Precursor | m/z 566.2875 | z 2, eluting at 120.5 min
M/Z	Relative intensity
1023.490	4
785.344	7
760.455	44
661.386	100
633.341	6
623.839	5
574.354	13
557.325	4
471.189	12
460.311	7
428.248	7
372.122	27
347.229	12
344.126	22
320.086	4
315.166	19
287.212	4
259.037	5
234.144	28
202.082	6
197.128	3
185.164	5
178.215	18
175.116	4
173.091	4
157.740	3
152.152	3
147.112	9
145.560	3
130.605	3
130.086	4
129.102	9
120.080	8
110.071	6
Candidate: C(+39.99)DIVSNLISK
Match confidence: 75%
Neutral mass: 1130.560 Da
Fragment annotation: 661.386 is y6, 760.455 is y7, 234.144 is y2, 372.122 is b3, 344.126 is a3, 315.166 is internal-SNL, 574.354 is y5, 471.189 is b4, 347.229 is y3, 147.112 is y1, 129.102 is y1-H2O, 785.344 is b7, 460.311 is y4, 428.248 is internal-SNLI, 202.082 is internal-SN, 259.037 is b2, 130.086 is y1-NH3, 557.325 is y5-NH3

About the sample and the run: Sample: Homo sapiens. Recorded for this sample: material: retinal pigment epithelium, organelle-enriched fraction; clinical group: no AMD (Minnesota Grading System stage 1). The sample was digested using trypsin. Tandem mass spectra were obtained on Orbitrap Fusion Lumos.